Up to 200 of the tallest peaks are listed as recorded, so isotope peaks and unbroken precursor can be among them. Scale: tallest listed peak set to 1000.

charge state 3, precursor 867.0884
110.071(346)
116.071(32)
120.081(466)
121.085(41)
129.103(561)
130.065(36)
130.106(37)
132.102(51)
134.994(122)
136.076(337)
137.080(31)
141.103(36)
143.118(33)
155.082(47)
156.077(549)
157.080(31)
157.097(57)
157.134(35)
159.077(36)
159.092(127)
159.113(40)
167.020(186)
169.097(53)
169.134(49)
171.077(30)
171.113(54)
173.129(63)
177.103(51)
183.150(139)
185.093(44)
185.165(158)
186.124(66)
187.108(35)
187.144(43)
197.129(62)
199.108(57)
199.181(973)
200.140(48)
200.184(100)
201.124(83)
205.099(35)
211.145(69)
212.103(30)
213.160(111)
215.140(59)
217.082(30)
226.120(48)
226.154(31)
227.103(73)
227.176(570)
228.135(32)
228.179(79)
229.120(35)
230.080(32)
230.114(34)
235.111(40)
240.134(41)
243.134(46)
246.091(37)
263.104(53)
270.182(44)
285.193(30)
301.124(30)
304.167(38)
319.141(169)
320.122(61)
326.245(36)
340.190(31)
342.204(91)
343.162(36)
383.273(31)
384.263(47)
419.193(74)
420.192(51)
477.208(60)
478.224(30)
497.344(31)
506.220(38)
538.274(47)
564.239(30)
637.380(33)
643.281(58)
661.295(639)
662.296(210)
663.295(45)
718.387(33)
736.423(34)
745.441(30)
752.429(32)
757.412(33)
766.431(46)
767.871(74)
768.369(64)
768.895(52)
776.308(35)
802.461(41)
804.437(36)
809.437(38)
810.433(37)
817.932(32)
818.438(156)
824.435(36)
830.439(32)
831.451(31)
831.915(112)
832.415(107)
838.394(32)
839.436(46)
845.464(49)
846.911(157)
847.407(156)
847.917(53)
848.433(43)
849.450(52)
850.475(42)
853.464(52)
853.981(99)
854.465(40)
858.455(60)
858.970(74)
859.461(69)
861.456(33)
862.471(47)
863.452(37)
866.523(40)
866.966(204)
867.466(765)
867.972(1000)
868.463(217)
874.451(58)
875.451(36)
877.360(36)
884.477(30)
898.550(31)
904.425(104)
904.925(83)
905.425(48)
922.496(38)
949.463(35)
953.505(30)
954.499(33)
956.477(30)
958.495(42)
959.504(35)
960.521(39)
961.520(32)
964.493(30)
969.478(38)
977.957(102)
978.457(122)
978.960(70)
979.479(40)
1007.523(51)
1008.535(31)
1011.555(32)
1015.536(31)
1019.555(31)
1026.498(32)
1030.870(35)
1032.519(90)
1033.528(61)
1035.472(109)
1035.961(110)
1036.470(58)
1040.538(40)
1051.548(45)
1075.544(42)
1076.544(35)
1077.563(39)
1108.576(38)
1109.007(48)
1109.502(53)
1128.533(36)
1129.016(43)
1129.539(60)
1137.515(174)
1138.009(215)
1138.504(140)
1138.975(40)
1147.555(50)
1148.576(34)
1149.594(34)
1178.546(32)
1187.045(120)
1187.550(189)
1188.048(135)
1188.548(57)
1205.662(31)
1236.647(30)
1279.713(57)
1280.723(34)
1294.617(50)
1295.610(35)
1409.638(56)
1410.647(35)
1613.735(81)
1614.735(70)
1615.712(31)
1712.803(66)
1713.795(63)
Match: LIVGFDFDGTPRLYQTDPSGTYH
Assignment confidence: very high
Error: +1.7 ppm
Bonds covered: 15 of 22
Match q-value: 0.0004
From protein: Proteasome subunit alpha type-7 (PSMA7, O14818)
Organism: Homo sapiens
Order taken from the database: P11-Q15, T16-D17, G20-T21
Interpreted peaks:
y1: 156.077
y2: 319.141
y4: 477.208
y5: 564.239
y6: 661.295
y8: 877.360
y13++: 767.871
y15++: 846.911
y16++: 904.425
y17++: 977.957
y18++: 1035.472
y19++: 1109.007
y20++: 1137.515
y21++: 1187.045
b2: 227.176
b3: 326.245
b4: 383.273
b9: 964.493
y6-H2O: 643.281
y15-NH3++: 838.394
y20-NH3++: 1129.016
y21-NH3++: 1178.546
a2: 199.181
VG-CO internal: 129.103
VG internal: 157.097
GT internal: 159.077
TP-CO internal: 171.113
GF-CO internal: 177.103
PS internal: 185.093
IV-CO internal: 185.165
TP internal: 199.108
GF internal: 205.099
QT-H2O internal: 212.103
IV internal: 213.160
TD internal: 217.082
QT internal: 230.114
FD-CO internal: 235.111
FD internal: 263.104
IVG internal: 270.182
VGF internal: 304.167
PSGT internal: 343.162
VGFD internal: 419.193
imm(H): 110.071
imm(F): 120.081
imm(Y): 136.076
imm(F) M+1: 121.085
VG-CO internal M+1: 130.106
imm(Y) M+1: 137.080
y1 M+1: 157.080
a2 M+1: 200.184
b2 M+1: 228.179
y6 M+1: 662.296
y6 M+2: 663.295
y13++ M+1: 768.369
y15++ M+1: 847.407
y16++ M+1: 904.925
y16++ M+2: 905.425
y17++ M+1: 978.457
y17++ M+2: 978.960
y19++ M+1: 1109.502
y20++ M+1: 1138.009
y20++ M+2: 1138.504
y21++ M+1: 1187.550
y21++ M+2: 1188.048
y21++ M+3: 1188.548

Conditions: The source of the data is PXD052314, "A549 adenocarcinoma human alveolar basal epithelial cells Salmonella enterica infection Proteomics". Organisms in this study: Escherichia coli and Homo sapiens. Sample conditions: strain: A549; material: cells. The peptides were not produced by a protease digestion step. Acquired on Orbitrap Exploris 480 with HCD.